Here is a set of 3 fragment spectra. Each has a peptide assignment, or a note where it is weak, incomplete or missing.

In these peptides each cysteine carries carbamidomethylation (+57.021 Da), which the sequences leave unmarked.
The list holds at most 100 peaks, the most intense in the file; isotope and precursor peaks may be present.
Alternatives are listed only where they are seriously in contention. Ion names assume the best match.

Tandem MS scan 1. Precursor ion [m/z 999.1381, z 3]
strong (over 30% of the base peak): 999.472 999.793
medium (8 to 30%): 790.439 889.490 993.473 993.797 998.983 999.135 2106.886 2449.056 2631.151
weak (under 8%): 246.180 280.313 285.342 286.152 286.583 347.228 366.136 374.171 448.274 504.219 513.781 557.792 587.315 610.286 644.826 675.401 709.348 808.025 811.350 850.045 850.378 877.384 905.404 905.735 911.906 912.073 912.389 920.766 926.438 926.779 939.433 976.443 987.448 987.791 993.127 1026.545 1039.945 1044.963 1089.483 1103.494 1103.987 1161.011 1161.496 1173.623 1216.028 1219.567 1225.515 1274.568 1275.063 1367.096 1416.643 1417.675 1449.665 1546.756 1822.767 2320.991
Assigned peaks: 246.180 is y(2) +VK, 347.228 is y(3) +T, 448.274 is y(4) +T, 675.401 is y(6) +QV, 790.439 is y(7) +D, 889.490 is y(8) +V, 1026.545 is y(9) +H, 513.781 is y(9)²⁺, 1173.623 is y(10) +F, 587.315 is y(10)²⁺, 644.826 is y(11)²⁺ +D, 1417.675 is y(12) +E, 709.348 is y(12)²⁺, 1546.756 is y(13) +E, 926.438 is y(23)³⁺, 504.219 is b(3) +W[+31.9898]ER, 877.384 is b(6) +PFE, 976.443 is b(7) +V, 1219.567 is b(9) +KD, 610.286 is b(9)²⁺, 1449.665 is b(11) +TE, 1822.767 is b(14) +EED, 911.906 is b(14)²⁺, 2106.886 is b(16) +FH, 1103.494 is b(17)²⁺ +V, 2320.991 is b(18) +D, 1161.011 is b(18)²⁺, 2449.056 is b(19) +Q, 1274.568 is b(20)²⁺ +V, 1044.963 is b(16)-H2O²⁺, 1216.028 is b(19)-H2O²⁺, 2631.151 is b(21)-H2O, 1367.096 is b(22)-NH3²⁺, 1416.643 is b(23)-NH3²⁺, 993.127 is p-H2O³⁺, 993.473 is p-NH3³⁺, 999.135 is p³⁺, 286.152 is int ER, 374.171 is int PFE, 926.779 is y(23)³⁺ isotope, 1103.987 is b(17)²⁺ isotope, 1275.063 is b(20)²⁺ isotope
Proposed peptide: W[+31.9898]ERPFEVKDTEEEDFHVDQVTTVK
ID confidence: 0.85
Calculated monoisotopic mass: 2994.3883 Da
Matched intensity: 47%
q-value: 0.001

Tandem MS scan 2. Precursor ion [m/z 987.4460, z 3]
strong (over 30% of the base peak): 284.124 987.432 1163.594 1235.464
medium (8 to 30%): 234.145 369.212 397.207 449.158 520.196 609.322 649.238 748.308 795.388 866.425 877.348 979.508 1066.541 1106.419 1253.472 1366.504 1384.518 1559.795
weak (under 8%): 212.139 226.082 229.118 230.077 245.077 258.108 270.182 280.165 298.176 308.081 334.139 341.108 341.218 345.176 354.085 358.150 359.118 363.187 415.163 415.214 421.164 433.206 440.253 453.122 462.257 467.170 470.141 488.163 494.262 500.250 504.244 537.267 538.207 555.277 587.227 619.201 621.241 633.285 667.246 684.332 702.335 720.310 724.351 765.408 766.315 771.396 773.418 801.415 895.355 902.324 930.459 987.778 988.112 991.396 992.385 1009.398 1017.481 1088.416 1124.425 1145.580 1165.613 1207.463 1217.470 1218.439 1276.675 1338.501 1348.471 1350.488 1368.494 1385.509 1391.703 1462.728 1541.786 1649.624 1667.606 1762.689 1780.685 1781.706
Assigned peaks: 609.322 is y(5), 795.388 is y(6) +W, 771.396 is y(11)²⁺, 245.077 is b(2) +ED, 748.308 is b(7)
Proposed peptide: EDSPATFYCISM[+15.9949]QWFREWESFVK via the M+1 peak
ID confidence: 0.30

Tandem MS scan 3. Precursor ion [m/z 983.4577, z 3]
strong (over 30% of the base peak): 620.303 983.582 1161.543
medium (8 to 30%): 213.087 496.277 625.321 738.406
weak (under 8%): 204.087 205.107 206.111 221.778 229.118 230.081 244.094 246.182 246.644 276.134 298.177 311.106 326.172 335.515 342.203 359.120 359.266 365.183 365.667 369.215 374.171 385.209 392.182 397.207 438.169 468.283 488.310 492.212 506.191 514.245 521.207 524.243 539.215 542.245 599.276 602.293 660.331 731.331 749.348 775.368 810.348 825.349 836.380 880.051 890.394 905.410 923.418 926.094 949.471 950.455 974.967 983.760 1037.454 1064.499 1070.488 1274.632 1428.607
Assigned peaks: 365.183 is y(2) +W[+31.9898]K, 620.303 is y(5) +PGT, 749.348 is y(6) +E, 836.380 is y(7) +S, 949.471 is y(8) +I, 1064.499 is y(9) +D, 1161.543 is y(10) +P, 1274.632 is y(11) +I, 229.118 is b(2) +EV, 392.182 is b(3) +Y, 539.215 is b(4) +M[+15.9949], 923.418 is b(8), 1070.488 is b(9) +F, 1428.607 is b(12) +QDD, 602.293 is y(5)-H2O, 731.331 is y(6)-H2O, 524.243 is y(9)-NH3²⁺, 374.171 is b(3)-H2O, 521.207 is b(4)-H2O, 905.410 is b(8)-H2O, 213.087 is int PD, 244.094 is int QD, 276.134 is int FQ, 311.106 is int YM[+15.9949], 326.172 is int IPD, 359.120 is int QDD, 385.209 is int PSSI, 506.191 is int FQDD, 542.245 is int PDISE
Proposed peptide: EVYM[+15.9949]PSSIFQDDFVIPDISEPGTW[+31.9898]K
ID confidence: 0.90
Calculated monoisotopic mass: 2947.3474 Da
Matched intensity: 48%
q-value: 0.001

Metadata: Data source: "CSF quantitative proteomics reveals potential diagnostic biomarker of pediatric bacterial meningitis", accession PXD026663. The sample comes from Homo sapiens. Label-free proteomics of cerebrospinal fluid from children with bacterial meningitis, viral meningitis and non-infected hospital controls. The aim is to find proteins that distinguish bacterial meningitis from the other groups as diagnostic biomarkers. The enzyme used for digestion was trypsin. The peptides were measured on Q Exactive. Processing: isotope clusters collapsed and converted to charge 1; other peaks left as measured.